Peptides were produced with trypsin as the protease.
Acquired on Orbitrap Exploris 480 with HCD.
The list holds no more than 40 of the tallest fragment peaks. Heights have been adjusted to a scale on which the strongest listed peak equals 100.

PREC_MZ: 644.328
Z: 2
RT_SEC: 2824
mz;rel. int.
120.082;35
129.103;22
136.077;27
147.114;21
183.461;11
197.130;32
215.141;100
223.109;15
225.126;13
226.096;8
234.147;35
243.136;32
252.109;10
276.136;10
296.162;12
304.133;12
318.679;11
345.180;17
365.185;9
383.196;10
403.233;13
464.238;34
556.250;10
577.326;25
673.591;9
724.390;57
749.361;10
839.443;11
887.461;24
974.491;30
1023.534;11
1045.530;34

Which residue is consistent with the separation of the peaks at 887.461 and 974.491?
The step is 87.030; serine (S) has residue mass 87.032 and matches it.

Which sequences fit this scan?
  ELASYFLTESK - 99%

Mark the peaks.
120.082: immonium F; 129.103: y1-H2O; 136.077: immonium Y; 147.114: y1; 215.141: a2; 225.126: b2-H2O; 234.147: y2; 243.136: b2; 296.162: b3-H2O; 345.180: y3-H2O; 383.196: b4-H2O; 464.238: y4; 577.326: y5; 724.390: y6; 887.461: y7; 974.491: y8; 1045.530: y9

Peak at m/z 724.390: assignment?
m/z 724.390 is due to y6, that is, the last 6 residues (FLTESK), charge 1+.

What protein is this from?
Golgin subfamily A member 2 (LOC113501252, A0A7E5WBU3), residues 648 to 658.

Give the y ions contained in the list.
y1, y2, y4, y5, y6, y7, y8 and y9.